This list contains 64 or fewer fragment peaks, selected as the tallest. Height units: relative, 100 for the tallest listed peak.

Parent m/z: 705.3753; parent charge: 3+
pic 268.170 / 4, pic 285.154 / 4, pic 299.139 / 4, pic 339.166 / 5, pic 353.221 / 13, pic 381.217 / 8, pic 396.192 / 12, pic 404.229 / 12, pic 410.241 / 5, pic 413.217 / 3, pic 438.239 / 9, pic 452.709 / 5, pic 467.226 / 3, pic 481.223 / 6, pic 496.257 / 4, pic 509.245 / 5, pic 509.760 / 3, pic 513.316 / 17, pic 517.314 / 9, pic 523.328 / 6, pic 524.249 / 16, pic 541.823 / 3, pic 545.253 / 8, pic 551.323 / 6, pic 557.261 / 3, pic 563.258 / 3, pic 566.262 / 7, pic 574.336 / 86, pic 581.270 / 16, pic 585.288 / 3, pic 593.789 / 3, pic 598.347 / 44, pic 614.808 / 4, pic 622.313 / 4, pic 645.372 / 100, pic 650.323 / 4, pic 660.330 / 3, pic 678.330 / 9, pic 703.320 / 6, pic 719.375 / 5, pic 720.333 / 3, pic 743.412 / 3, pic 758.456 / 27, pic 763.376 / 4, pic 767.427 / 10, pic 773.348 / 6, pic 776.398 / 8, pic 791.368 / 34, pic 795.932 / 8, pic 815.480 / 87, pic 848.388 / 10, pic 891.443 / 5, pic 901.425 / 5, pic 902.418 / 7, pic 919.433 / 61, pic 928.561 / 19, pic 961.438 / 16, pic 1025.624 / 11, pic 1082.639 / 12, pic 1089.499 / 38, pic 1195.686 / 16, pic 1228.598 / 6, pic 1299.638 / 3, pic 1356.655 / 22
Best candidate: GAP(+15.99)GPQGPP(+15.99)GAP(+15.99)GPLGIAGLTGAR, probability 70%
Measured neutral mass: 2113.104 Da
Ion assignments:
internal GPL: 268.170
b4: 299.139
internal AP(+15.99)GP: 339.166
internal P(+15.99)GPL: 381.217
b5: 396.192
y4: 404.229
internal P(+15.99)GPLG: 438.239
a6: 496.257
internal PP(+15.99)GAP(+15.99)G: 509.245
y11++: 513.316
y5: 517.314
b6: 524.249
y12++: 541.823
internal P(+15.99)GPLGI: 551.323
b7-H2O: 563.258
y6: 574.336
b7: 581.270
y13++: 598.347
y7: 645.372
a8: 650.323
b8: 678.330
y8: 758.456
a9: 763.376
y17++: 767.427
b9: 791.368
y18++: 795.932
y9: 815.480
b10: 848.388
a11: 891.443
b11-H2O: 901.425
b11-NH3: 902.418
b11: 919.433
y10: 928.561
y11: 1025.624
y12: 1082.639
b13: 1089.499
y13: 1195.686
b15: 1299.638
b16: 1356.655

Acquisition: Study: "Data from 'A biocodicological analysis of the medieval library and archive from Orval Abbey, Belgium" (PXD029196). Material from Bos taurus was analysed. The sample: material: parchment collagen (eraser crumbs); extract: triboelectric eraser extraction of collagen. Cleaved with trypsin. Tandem mass spectra were obtained on maXis.